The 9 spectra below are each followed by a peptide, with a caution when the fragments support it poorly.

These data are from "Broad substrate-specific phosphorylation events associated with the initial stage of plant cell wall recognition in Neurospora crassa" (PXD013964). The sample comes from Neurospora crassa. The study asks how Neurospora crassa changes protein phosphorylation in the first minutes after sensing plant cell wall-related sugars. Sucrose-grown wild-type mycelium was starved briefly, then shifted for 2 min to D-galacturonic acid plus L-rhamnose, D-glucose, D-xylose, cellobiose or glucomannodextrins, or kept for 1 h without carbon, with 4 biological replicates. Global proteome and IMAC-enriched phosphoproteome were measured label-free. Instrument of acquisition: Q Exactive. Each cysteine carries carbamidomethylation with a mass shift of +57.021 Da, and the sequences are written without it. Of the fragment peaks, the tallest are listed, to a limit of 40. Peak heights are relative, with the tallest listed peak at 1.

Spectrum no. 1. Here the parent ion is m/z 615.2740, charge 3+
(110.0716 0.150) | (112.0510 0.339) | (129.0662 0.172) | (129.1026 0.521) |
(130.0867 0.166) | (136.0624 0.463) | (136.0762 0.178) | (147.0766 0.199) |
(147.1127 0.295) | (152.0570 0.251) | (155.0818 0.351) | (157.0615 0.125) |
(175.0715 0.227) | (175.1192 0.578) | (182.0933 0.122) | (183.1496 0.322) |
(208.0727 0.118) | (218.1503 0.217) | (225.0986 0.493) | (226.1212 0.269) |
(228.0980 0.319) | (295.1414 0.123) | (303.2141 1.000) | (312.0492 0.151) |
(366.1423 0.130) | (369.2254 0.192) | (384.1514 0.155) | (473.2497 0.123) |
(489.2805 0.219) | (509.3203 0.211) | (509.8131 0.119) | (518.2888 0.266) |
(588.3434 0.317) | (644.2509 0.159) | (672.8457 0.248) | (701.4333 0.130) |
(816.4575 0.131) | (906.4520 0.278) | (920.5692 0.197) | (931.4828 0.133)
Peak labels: 175.1192 -> y1, 303.2141 -> y2, 489.2805 -> y4, 588.3434 -> y5, 701.4333 -> y6, 816.4575 -> y7, 931.4828 -> y8, 672.8457 -> y13++, 175.0715 -> b2, 157.0615 -> b2-H2O, 147.0766 -> a2, 226.1212 -> internal-APG
Peptide: SSSS[Phospho]APGASTDDLVADKR
Certainty: 35%
Other contenders: SSS[Phospho]SAPGASTDDLVADKR [30%]; SS[Phospho]SSAPGASTDDLVADKR [15%]; S[Phospho]SSSAPGASTDDLVADKR [15%]
Same sequence; the site is what is uncertain.

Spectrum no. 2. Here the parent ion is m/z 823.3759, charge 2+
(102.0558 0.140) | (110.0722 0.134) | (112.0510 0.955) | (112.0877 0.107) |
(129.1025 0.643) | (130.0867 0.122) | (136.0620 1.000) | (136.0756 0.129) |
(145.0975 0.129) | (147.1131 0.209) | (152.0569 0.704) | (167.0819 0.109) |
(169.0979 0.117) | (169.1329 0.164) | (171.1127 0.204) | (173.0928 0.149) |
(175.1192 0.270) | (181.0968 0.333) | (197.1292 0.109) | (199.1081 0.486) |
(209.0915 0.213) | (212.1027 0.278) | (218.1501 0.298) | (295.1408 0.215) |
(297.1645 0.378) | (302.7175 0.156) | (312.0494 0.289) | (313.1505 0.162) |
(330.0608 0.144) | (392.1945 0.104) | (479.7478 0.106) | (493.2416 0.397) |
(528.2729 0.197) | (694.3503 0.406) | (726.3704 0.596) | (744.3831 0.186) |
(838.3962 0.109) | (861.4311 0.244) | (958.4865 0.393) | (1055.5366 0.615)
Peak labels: 147.1131 -> y1, 218.1501 -> y2, 861.4311 -> y9, 958.4865 -> y10, 479.7478 -> y10++, 1055.5366 -> y11, 528.2729 -> y11++, 199.1081 -> b2, 313.1505 -> b3, 129.1025 -> y1-H2O, 130.0867 -> y1-NH3, 181.0968 -> b2-H2O, 295.1408 -> b3-H2O, 392.1945 -> b4-H2O, 493.2416 -> b5-H3PO4, 171.1127 -> a2
Peptide: TPNPT[Phospho]PPPGLSSSDAK
Certainty: 80%
Other contenders: T[Phospho]PNPTPPPGLSSSDAK [10%]
Same sequence; the site is what is uncertain.

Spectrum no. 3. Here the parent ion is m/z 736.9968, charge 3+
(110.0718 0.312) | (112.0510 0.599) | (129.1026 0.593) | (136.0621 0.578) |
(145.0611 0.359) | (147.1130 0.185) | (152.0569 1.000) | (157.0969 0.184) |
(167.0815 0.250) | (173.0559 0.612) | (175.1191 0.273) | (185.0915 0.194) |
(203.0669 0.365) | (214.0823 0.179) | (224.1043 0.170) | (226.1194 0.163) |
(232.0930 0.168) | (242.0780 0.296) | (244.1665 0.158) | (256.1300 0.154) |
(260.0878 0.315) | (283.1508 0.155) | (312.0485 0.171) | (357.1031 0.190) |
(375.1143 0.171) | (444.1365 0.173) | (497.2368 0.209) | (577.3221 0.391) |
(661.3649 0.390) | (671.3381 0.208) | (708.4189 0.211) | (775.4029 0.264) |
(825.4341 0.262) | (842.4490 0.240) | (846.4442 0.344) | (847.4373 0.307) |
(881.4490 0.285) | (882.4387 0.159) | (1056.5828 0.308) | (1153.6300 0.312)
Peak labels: -
Peptide: none found

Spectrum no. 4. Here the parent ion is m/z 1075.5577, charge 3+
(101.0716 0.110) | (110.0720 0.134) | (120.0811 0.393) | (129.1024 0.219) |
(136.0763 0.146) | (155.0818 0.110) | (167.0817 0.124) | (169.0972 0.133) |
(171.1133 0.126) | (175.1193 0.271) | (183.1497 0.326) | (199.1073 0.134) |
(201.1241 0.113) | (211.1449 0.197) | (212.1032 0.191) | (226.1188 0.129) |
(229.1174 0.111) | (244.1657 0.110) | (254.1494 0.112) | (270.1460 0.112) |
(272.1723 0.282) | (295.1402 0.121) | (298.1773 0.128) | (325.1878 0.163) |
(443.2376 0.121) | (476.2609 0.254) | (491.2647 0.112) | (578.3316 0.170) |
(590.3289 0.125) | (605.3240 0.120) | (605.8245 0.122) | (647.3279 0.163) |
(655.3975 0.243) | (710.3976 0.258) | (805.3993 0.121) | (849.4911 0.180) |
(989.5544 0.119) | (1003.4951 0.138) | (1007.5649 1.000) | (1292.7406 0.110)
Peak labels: -
Peptide: unassigned

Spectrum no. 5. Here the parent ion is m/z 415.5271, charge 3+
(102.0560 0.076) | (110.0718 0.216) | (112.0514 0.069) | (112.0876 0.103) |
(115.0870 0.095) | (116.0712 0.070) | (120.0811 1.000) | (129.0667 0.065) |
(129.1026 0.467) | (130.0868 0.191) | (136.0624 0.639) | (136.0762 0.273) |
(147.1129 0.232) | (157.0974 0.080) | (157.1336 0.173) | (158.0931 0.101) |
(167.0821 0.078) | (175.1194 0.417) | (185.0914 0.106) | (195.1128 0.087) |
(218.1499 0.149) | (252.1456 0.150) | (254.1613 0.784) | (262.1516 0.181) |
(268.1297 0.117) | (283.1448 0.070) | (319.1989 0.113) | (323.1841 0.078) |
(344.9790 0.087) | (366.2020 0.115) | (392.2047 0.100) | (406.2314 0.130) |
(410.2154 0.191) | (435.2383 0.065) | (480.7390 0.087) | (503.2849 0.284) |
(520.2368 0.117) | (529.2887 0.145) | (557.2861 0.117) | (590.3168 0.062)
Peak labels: 147.1129 -> y1, 218.1499 -> y2, 319.1989 -> y3, 406.2314 -> y4, 503.2849 -> y5, 252.1456 -> y5++, 590.3168 -> y6, 254.1613 -> b2, 129.1026 -> y1-H2O, 130.0868 -> y1-NH3, 323.1841 -> b3-H3PO4, 410.2154 -> b4-H3PO4, 557.2861 -> b5-H3PO4, 157.0974 -> internal-SP-CO, 167.0821 -> internal-SP-H2O, 185.0914 -> internal-SP, 112.0876 -> imm. R-NH3, 120.0811 -> imm. F
Peptide: RPS[Phospho]SFSPSTAK
Certainty: 55%
Other contenders: RPSS[Phospho]FSPSTAK [35%]; RPSSFS[Phospho]PSTAK [10%]
Same sequence; the site is what is uncertain.

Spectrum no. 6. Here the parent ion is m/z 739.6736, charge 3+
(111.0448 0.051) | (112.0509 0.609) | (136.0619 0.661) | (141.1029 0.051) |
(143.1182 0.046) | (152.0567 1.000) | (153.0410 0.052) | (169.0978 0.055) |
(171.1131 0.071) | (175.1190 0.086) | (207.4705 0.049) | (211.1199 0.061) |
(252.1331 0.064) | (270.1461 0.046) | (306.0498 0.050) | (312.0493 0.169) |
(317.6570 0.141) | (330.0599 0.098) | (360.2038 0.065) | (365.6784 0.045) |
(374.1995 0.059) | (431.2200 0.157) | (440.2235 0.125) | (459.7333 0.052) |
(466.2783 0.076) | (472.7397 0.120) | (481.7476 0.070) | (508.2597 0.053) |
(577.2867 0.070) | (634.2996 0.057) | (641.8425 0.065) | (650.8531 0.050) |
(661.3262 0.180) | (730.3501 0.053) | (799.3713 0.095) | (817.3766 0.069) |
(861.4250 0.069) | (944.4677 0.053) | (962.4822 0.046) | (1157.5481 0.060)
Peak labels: -
Peptide: no confident match

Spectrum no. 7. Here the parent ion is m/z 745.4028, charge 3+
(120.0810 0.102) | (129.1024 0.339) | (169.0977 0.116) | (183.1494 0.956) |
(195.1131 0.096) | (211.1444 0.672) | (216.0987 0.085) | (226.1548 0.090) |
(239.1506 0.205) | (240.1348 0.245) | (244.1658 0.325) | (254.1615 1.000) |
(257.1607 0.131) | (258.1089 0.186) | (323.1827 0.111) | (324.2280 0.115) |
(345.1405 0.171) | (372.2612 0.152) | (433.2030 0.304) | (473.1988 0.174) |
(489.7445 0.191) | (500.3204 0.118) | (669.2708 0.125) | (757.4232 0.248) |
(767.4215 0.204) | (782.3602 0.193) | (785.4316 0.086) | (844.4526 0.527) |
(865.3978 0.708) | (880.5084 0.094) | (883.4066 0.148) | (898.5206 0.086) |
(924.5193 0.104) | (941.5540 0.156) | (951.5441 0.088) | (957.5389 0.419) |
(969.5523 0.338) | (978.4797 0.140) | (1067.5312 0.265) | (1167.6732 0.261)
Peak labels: 244.1658 -> y2, 372.2612 -> y3, 500.3204 -> y4, 757.4232 -> y7, 844.4526 -> y8, 957.5389 -> y9, 1167.6732 -> y11, 254.1615 -> b2, 669.2708 -> b5, 782.3602 -> b6, 883.4066 -> b7, 1067.5312 -> b9, 129.1024 -> y1-H2O, 226.1548 -> y2-H2O, 323.1827 -> b3-H3PO4, 785.4316 -> b7-H3PO4, 865.3978 -> b7-H2O, 433.2030 -> b7-H2O++, 898.5206 -> b8-H3PO4, 978.4797 -> b8-H2O, 489.7445 -> b8-H2O++, 969.5523 -> b9-H3PO4, 169.0977 -> internal-AP, 183.1494 -> internal-PI-CO, 211.1444 -> internal-PI, 216.0987 -> internal-SGA, 257.1607 -> internal-QK, 258.1089 -> internal-EQ, 324.2280 -> internal-PII, 345.1405 -> internal-SGAE, 120.0810 -> imm. F
Peptide: RPS[Phospho]TFLTLAPIISGAEQKPK
Certainty: 85%
Other contenders: RPST[Phospho]FLTLAPIISGAEQKPK [15%]
Same sequence; the site is what is uncertain.
Molecular formula: C98H165N26O31P
Calculated monoisotopic mass: 2233.1872 Da
Residues the ladder does not order: R1-P2, S3-F5, L8-A9, P10-I11, G14-E16, P19-K20

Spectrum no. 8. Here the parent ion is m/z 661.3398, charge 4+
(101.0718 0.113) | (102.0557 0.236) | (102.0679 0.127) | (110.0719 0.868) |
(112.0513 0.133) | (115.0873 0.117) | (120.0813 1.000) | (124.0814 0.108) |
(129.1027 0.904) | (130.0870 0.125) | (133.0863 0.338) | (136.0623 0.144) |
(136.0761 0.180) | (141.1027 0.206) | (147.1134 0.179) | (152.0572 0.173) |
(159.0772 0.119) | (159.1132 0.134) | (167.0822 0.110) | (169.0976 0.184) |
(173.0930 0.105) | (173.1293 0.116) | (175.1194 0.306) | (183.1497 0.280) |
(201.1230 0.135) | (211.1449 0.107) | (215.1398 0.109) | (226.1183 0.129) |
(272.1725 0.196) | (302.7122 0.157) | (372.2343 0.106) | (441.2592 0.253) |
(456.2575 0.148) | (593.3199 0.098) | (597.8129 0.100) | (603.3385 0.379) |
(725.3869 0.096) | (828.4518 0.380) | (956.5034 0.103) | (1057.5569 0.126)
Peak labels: -
Peptide: unknown

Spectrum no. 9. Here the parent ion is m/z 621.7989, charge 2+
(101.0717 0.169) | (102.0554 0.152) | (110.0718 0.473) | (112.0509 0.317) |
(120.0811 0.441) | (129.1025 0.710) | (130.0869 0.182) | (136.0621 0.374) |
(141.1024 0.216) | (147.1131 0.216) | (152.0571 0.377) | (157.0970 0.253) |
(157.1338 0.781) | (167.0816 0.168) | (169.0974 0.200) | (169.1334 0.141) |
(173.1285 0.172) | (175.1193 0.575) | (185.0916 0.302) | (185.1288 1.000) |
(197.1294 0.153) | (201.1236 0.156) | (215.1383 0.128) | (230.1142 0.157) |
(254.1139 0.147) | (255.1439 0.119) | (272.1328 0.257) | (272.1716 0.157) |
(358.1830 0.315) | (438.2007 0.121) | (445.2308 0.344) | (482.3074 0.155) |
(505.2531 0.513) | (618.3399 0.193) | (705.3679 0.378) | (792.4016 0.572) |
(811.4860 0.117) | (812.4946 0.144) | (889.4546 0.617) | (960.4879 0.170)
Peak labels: 175.1193 -> y1, 185.1288 -> b2, 358.1830 -> y4-H3PO4, 505.2531 -> y5-H3PO4, 618.3399 -> y6-H3PO4, 705.3679 -> y7-H3PO4, 792.4016 -> y8-H3PO4, 889.4546 -> y9-H3PO4, 445.2308 -> y9-H3PO4++, 960.4879 -> y10-H3PO4, 157.1338 -> a2, 141.1024 -> internal-AP-CO, 157.0970 -> internal-PS-CO, 167.0816 -> internal-PS-H2O, 169.0974 -> internal-AP, 173.1285 -> internal-SL-CO, 185.0916 -> internal-PS, 201.1236 -> internal-SL, 120.0811 -> imm. F
Peptide: ALAPSSLFGGS[Phospho]R
Certainty: 99%
Molecular formula: C51H84N15O19P
Calculated monoisotopic mass: 1241.5806 Da
Residues the ladder does not order: A1-L2, A3-S11